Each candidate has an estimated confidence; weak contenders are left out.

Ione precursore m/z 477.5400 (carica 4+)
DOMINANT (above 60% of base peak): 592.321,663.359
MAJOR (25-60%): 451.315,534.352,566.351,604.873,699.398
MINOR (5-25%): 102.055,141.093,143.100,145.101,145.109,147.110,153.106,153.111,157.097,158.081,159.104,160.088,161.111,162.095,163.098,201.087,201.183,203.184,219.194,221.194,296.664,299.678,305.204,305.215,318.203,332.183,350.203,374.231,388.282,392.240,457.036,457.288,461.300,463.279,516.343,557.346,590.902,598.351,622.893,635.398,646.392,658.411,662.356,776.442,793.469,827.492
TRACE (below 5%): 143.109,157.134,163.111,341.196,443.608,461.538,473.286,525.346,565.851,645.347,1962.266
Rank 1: (+304.21)-SAEAIK(+304.21)TM(+15.99)K(+304.21) (very strong, 99%)
Modifications: an iTRAQ 8-plex tag on the N-terminus, an iTRAQ 8-plex tag on K6, oxidation on M8 and an iTRAQ 8-plex tag on K9 | Chemical formula: C62[13C]21H147N20[15N]3O24S | Error: -0.9 ppm | Bond coverage: 8 of 8 | Neutral mass: 1906.131 Da
Marked peaks: immonium E (102.055); int(AE) (201.087); y2(2+) (299.678); intact tag (305.215); y3-CH4SO(2+) (318.203); y3-H2O(2+) (341.196); y3(2+) (350.203); b1 (392.240); y1 (451.315); precursor-CH4SO(4+) (461.538); b2 (463.279); precursor-NH3(4+) (473.286); y2-CH4SO (534.352); y4-H2O(2+) (557.346); y4(2+) (566.351); y5-CH4SO(2+) (590.902); b3 (592.321); y2 (598.351); b6(2+) (604.873); y5(2+) (622.893); y3-CH4SO (635.398); b4-H2O (645.347); b7-H2O(2+) (646.392); y6(2+) (658.411); b4 (663.359); y3 (699.398); b5 (776.442)

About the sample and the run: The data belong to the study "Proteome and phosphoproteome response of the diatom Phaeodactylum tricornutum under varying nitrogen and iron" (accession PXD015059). Organism of origin: Phaeodactylum tricornutum. Conditions of this sample: material: cells; fraction: fraction 2. Instrument used: LTQ Orbitrap Velos.